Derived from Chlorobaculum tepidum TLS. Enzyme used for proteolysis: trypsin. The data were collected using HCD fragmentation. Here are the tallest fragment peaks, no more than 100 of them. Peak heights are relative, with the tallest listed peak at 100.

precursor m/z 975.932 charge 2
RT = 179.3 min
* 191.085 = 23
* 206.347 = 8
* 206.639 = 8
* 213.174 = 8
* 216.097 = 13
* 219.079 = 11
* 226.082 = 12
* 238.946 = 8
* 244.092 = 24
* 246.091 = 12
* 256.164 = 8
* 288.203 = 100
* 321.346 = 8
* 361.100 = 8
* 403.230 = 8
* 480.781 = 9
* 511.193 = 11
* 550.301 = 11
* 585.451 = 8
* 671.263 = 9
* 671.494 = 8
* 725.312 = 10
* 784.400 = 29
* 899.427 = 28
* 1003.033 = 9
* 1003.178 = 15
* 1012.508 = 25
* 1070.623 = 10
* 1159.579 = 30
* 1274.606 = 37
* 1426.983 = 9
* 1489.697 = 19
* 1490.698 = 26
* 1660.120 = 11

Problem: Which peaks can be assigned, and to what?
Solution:
288.203  y2+ +LR
403.230  y3+ +D
550.301  y4+ +F
784.400  y6+ +SF
899.427  y7+ +D
1012.508  y8+ +L
1159.579  y9+ +F
1274.606  y10+ +D
1489.697  y12+ +SQ
219.079  b2+ +SM
191.085  a2+
216.097  int. SQ
226.082  int. NE-H2O
244.092  int. NE
246.091  int. MN
1490.698  y12+ 13C

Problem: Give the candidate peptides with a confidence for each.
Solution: SMNESQDFLDSFFDLR
ID confidence: 0.99

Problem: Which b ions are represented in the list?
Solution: b2.

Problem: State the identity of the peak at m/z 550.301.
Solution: The annotation at m/z 550.301 is y4+, which stands for the last 4 residues (FDLR), charge 1+.